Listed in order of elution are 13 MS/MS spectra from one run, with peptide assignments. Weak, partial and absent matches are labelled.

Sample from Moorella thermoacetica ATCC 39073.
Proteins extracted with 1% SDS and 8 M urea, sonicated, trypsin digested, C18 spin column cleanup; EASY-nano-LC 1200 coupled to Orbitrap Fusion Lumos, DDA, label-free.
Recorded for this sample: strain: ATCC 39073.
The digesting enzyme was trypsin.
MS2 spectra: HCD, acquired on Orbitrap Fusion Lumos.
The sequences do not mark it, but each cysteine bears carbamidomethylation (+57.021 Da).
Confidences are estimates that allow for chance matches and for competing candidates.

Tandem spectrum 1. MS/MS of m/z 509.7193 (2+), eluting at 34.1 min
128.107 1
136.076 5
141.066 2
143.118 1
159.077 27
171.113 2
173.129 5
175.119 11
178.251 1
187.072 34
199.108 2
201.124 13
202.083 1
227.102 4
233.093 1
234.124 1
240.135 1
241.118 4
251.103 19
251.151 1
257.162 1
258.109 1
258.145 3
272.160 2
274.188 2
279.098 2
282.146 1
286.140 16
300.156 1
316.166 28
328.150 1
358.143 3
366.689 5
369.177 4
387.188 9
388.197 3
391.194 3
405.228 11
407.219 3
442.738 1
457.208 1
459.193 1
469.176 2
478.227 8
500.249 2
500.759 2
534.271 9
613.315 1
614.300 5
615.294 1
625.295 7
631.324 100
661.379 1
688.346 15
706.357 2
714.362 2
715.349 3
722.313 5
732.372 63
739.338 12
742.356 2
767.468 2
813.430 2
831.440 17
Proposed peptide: DYNFSSER with an M+1 precursor
Probability: 85%
Also possible: anything else - 15%
Calculated mass: 1016.4199 Da
Assignments:
136.076	Imm-Y
175.119	y1
251.103	a2
279.098	b2
391.194	y3
478.227	y4
625.295	y5
722.313	y6-NH3
739.338	y6

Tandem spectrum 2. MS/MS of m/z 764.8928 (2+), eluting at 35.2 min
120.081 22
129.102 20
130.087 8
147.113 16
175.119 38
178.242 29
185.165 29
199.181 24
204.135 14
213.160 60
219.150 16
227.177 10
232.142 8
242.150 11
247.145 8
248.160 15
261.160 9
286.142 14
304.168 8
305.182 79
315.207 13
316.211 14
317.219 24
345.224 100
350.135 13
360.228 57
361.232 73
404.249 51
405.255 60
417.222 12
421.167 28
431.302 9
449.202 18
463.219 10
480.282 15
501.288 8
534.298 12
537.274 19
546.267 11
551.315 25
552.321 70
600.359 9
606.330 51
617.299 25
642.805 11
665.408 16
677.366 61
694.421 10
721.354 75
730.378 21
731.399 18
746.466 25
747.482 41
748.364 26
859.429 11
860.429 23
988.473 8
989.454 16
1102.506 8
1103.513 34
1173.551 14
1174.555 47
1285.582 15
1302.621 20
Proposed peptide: ILQANEEIAEQNR with an M+1 precursor
Probability: 85%
Also possible: anything else - 15%
Calculated mass: 1526.7689 Da
Assignments:
175.119	y1
199.181	a2
227.177	b2
417.222	y3
546.267	y4
617.299	y5
642.805	y11-NH3++
730.378	y6
859.429	y7
860.429	y7 iso1
988.473	y8
1102.506	y9
1103.513	y9 iso1
1173.551	y10
1174.555	y10 iso1

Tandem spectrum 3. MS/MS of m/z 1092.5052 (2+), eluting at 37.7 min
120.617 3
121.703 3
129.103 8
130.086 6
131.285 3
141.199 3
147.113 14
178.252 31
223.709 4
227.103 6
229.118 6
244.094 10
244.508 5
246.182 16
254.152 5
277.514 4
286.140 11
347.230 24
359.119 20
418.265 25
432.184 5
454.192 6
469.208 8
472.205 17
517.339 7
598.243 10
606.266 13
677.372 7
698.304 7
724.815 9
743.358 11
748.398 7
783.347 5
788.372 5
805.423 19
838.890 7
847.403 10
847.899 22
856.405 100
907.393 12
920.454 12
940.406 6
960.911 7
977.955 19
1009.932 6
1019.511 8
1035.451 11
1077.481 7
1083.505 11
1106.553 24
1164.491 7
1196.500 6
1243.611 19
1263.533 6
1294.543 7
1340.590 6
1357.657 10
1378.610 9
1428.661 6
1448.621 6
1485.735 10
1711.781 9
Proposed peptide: LDGADPEGANHSVDQCVATVK with an M+1 precursor
Probability: 99%
Calculated mass: 2181.9961 Da; Protein match: Corrinoid/iron-sulfur protein small subunit (acsD, Q07341); Species: Moorella thermoacetica
Assignments:
129.103	y1-H2O
130.086	y1-NH3
147.113	y1
227.103	int PE
229.118	b2
244.094	int DQ
246.182	y2
286.140	b3
347.230	y3
359.119	int DGAD
418.265	y4
454.192	b5-H2O
469.208	int PEGAN
472.205	b5
517.339	y5
606.266	int PEGANH
677.372	y6
698.304	b7
743.358	y14++
805.423	y7
847.403	y16-H2O++
847.899	y16-NH3++
856.405	y16++
920.454	y8
940.406	b10
960.911	b19-NH3++
977.955	y19++
1009.932	b20-H2O++
1019.511	y9
1035.451	y20++
1077.481	b11
1083.505	p-NH3++
1106.553	y10
1164.491	b12
1243.611	y11
1357.657	y12
1378.610	b14
1485.735	y14
1711.781	y16

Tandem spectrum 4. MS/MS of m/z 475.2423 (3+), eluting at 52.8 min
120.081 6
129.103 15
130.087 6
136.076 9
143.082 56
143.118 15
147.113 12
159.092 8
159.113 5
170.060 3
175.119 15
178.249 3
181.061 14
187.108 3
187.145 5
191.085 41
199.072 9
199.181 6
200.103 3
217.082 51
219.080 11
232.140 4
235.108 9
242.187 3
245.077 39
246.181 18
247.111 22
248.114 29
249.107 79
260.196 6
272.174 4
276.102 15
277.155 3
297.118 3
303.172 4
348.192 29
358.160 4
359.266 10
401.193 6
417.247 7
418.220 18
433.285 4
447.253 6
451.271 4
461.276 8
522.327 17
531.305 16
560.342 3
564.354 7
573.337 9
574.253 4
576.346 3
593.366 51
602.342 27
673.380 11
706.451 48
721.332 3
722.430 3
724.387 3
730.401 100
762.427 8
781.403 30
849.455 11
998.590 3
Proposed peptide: KMQADFEGVLER with an M+1 precursor
Probability: 40%
Also possible: anything else - 60%
Assignments:
120.081	Imm-F
175.119	y1
417.247	y3
573.337	y5
721.332	b6
849.455	y7

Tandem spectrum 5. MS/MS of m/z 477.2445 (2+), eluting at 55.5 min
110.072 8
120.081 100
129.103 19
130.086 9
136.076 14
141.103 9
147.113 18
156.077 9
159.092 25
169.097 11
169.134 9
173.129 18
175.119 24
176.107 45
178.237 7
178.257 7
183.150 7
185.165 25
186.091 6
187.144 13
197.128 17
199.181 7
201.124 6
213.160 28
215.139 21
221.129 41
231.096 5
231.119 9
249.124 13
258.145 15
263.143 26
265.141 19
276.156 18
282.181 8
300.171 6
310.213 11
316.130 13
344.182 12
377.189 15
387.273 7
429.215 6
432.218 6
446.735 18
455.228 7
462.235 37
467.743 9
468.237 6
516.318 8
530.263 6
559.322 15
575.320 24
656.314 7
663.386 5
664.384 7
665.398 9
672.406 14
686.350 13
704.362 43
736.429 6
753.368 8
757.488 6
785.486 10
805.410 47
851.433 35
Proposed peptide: FTELWEK with an M+1 precursor
Probability: 99%
Calculated mass: 951.4702 Da; Protein match: Uncharacterized protein (Moth_0654, Q2RKQ7); Species: Moorella thermoacetica
Assignments:
120.081	Imm-F
129.103	y1-H2O
130.086	y1-NH3
147.113	y1
159.092	Imm-W
221.129	a2
231.096	int TE
249.124	b2
258.145	y2-H2O
276.156	y2
300.171	int LW
316.130	int WE
344.182	int TEL
429.215	int ELW
462.235	y3
467.743	p-H2O++
530.263	int TELW
575.320	y4
686.350	y5-H2O
704.362	y5
805.410	y6

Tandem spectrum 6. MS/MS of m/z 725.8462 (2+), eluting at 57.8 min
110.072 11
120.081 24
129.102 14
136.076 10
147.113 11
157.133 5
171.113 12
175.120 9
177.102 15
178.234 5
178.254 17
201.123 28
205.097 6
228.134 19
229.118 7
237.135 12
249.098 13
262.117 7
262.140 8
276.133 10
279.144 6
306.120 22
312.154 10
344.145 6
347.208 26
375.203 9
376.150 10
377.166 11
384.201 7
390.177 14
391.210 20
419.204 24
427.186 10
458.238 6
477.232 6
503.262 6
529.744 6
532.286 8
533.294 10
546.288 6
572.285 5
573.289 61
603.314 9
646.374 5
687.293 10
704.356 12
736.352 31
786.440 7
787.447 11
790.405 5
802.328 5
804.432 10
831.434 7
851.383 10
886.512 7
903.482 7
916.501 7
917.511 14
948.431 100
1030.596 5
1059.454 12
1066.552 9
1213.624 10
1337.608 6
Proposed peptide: IGGFQPDYPVDDK
Probability: 99%
Calculated mass: 1449.6776 Da
Assignments:
120.081	Imm-F
129.102	y1-H2O
136.076	Imm-Y
147.113	y1
171.113	b2
177.102	int GF-CO
205.097	int GF
228.134	b3
262.117	int GGF
262.140	y2
276.133	int FQ
312.154	int PVD
347.208	a4
375.203	b4
376.150	int PDY
377.166	y3
390.177	int GGFQ
427.186	int PVDD
503.262	b5
529.744	y9-H2O++
573.289	y5
736.352	y6
851.383	y7
948.431	y8
1337.608	y12

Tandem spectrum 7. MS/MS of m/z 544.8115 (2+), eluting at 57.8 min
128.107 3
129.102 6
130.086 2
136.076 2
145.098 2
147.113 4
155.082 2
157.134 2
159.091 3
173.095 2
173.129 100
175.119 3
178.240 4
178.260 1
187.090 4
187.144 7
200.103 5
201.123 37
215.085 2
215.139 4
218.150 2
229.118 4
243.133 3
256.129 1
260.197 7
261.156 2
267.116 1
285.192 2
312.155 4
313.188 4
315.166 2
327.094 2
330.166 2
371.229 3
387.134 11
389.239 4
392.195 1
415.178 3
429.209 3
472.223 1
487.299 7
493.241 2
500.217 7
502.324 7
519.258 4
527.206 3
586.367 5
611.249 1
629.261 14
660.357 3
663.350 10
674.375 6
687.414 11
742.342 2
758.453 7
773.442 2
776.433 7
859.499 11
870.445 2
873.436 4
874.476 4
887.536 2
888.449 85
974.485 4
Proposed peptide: DITATVAQIR with an M+1 precursor
Probability: 85%
Also possible: anything else - 15%
Calculated mass: 1086.6033 Da
Assignments:
175.119	y1
201.123	a2
229.118	b2
312.155	b3-H2O
330.166	b3
487.299	y4
586.367	y5
687.414	y6
758.453	y7
859.499	y8

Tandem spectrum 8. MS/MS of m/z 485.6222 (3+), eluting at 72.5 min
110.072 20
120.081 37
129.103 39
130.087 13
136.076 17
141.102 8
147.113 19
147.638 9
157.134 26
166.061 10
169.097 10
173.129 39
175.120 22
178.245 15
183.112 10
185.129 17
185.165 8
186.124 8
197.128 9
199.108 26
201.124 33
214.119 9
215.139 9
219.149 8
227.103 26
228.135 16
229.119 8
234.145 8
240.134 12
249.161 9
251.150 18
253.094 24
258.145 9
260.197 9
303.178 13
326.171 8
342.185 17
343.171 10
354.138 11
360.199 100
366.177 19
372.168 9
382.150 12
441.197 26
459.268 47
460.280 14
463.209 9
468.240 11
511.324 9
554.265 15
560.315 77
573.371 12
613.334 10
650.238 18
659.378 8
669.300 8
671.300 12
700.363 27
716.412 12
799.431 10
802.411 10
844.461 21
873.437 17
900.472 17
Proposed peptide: ALLNVVGAGVTVGGAR with an M+1 precursor
Probability: 99%
Calculated mass: 1452.8413 Da
Assignments:
157.134	a2
175.120	y1
185.129	b2
214.119	int VGG
228.135	int VGA
240.134	int GVT-H2O
258.145	int GVT
303.178	y3
343.171	y4-NH3
360.199	y4
459.268	y5
511.324	b5
560.315	y6
659.378	y7
716.412	y8
844.461	y10

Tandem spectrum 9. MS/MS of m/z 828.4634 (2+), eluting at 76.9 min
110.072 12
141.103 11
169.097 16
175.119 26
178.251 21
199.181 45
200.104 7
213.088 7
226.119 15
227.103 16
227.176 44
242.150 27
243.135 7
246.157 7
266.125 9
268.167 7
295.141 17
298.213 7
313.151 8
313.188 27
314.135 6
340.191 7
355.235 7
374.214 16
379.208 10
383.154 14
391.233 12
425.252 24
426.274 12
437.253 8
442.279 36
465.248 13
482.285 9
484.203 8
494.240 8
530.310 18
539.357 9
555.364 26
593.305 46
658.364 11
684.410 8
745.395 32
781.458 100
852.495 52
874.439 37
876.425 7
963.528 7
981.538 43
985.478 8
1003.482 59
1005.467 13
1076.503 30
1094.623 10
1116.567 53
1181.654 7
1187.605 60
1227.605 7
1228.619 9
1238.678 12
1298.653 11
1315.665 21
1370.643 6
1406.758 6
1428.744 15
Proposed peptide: LILQALEESQGVQAR with an M+1 precursor
Probability: 99%
Calculated mass: 1653.9050 Da
Assignments:
175.119	y1
199.181	a2
227.176	b2
246.157	y2
313.188	int LQA
355.235	int ILQ
374.214	y3
426.274	int ILQA
530.310	y5
539.357	b5
658.364	y6
745.395	y7
874.439	y8
985.478	y9-H2O
1003.482	y9
1116.567	y10
1187.605	y11
1315.665	y12
1428.744	y13

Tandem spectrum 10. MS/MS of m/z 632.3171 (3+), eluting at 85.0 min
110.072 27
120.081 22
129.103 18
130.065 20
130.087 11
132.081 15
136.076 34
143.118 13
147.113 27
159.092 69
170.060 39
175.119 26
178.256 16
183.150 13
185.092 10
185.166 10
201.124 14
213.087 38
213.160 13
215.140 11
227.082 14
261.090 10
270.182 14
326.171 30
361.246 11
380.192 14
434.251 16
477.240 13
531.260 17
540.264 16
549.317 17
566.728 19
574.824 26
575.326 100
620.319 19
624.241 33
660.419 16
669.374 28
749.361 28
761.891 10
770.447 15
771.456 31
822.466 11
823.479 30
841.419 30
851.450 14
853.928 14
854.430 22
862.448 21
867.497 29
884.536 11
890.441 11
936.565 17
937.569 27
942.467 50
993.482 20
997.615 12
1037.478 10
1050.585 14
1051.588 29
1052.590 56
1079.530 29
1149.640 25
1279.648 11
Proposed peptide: WGQELSLHTGDYLFAR with an M+2 precursor
Probability: 90%
Calculated mass: 1891.9217 Da
Assignments:
110.072	Imm-H
120.081	Imm-F
136.076	Imm-Y
159.092	Imm-W
175.119	y1
531.260	y9-H2O++
540.264	y9++
669.374	y5
841.419	y7
853.928	y15++
854.430	y15++ iso1
942.467	y8
1079.530	y9
1279.648	y11

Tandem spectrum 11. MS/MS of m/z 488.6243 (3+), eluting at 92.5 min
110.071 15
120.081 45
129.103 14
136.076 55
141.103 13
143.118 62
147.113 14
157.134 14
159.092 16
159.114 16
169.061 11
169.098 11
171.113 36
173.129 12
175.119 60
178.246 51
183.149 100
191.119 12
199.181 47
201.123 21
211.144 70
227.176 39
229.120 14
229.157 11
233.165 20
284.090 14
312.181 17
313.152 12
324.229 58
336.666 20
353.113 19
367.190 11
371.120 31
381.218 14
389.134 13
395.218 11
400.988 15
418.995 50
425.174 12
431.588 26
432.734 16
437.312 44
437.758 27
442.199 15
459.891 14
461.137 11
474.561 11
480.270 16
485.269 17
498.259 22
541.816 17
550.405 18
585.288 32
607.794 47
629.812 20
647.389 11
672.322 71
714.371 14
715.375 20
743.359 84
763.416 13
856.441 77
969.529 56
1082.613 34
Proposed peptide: VAPIILLASSWHR with an M+1 precursor
Probability: 99%
Calculated mass: 1461.8456 Da
Assignments:
110.071	Imm-H
143.118	a2
159.092	Imm-W
171.113	b2
175.119	y1
312.181	y2
324.229	int PII
336.666	y5++
431.588	y11+++
437.312	int PIIL
485.269	y8++
498.259	y3
541.816	y9++
585.288	y4
672.322	y5
743.359	y6
856.441	y7
969.529	y8
1082.613	y9

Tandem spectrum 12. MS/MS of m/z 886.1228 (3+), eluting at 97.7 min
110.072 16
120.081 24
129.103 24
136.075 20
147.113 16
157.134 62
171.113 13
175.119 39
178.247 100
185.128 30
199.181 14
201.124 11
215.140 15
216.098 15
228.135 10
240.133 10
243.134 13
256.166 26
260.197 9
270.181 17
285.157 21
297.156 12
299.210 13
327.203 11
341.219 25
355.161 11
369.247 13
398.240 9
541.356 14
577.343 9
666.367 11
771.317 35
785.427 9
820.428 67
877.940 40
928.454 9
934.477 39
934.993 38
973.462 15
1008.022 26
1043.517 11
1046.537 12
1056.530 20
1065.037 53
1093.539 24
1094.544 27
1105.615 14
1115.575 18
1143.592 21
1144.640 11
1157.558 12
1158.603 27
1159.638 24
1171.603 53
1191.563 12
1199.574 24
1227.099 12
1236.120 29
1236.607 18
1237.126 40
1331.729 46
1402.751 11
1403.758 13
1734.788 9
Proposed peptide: ALEGGVNFIDTAQIYETYEPIRR with an M+1 precursor
Probability: 90%
Calculated mass: 2654.3340 Da
Assignments:
120.081	Imm-F
136.075	Imm-Y
157.134	a2
175.119	y1
185.128	b2
541.356	y4
820.428	y13++
877.940	y14++
934.477	y15++
1008.022	y16++
1046.537	y8-NH3
1056.530	y17-NH3++
1065.037	y17++
1171.603	y20++
1227.099	y21-H2O++
1236.120	y21++

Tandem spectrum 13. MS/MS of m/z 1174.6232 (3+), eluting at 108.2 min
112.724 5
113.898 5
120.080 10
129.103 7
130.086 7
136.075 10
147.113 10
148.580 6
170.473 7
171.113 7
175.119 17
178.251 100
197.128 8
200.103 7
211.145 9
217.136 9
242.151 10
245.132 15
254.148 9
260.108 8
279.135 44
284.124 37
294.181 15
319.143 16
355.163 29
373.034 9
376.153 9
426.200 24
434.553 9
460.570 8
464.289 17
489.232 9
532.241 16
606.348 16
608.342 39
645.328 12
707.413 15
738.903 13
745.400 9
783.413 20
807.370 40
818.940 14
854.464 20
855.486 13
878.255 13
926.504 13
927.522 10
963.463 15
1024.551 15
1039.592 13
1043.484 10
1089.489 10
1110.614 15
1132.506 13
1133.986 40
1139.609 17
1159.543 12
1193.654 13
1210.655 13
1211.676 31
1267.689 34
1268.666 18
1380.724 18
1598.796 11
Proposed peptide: LPVVNFAAGGIATPADAALMMQLGADGIFVGSGIFK with an M+2 precursor
Probability: 90%
Calculated mass: 3518.8306 Da
Assignments:
120.080	Imm-F
129.103	y1-H2O
130.086	y1-NH3
147.113	y1
200.103	int AAG
211.145	b2
242.151	int GIA
284.124	int PAD
294.181	y2
355.163	int PADA
426.200	int PADAA
464.289	y4
608.342	y6
707.413	y7
854.464	y8
926.504	b10
1039.592	b11
1110.614	b12
1139.609	y11
1193.654	b13-H2O
1210.655	y12
1211.676	b13
1267.689	y13